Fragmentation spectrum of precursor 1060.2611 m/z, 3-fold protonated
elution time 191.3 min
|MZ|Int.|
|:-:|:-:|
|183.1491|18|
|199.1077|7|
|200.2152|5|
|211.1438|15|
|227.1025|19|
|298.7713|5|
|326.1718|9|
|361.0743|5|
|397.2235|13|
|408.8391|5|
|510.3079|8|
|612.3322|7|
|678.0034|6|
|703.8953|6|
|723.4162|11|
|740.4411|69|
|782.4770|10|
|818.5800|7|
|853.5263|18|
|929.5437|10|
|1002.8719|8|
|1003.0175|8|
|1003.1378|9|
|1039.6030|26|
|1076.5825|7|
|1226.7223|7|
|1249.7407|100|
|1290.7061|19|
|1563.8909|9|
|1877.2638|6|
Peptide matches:
  KLGAELGLFM[Oxidation]LTPEVGSGLPIWLPNGAIIR (fairly high, 90%)
Modifications: oxidation on M10
Molecular formula: C148H240N36O39S
Theoretical neutral mass: 3177.7624 Da
Precursor mass error: -0.3 ppm
Explained intensity: 81%
Backbone bonds with an ion: 9 of 29
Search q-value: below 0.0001
Organism: Chlorobaculum tepidum
Neutral mass: 3177.761 Da
Stretches of unproven order: K1-L8, L11-T12, P13-V15, G16-L19, P20-I21, P24-R30
Ions assigned: 183.1491 = int(LP-CO), 199.1077 = int(TP), 211.1438 = int(LP), 227.1025 = int(PE), 326.1718 = int(PEV), 397.2235 = int(PIW), 510.3079 = int(LPIW), 723.4162 = y_7-NH3, 740.4411 = y_7, 782.4770 = b_8, 853.5263 = y_8, 929.5437 = b_9, 1039.6030 = y_9, 1076.5825 = b_10, 1249.7407 = y_11, 1290.7061 = b_12, 1563.8909 = y_15

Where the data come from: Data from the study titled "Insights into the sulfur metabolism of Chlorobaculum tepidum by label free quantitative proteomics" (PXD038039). The sample was prepared from Chlorobaculum tepidum TLS. Experimental condition: material: whole cell lysate; time: 40 hours post incubation. Digestion: trypsin. These are HCD spectra.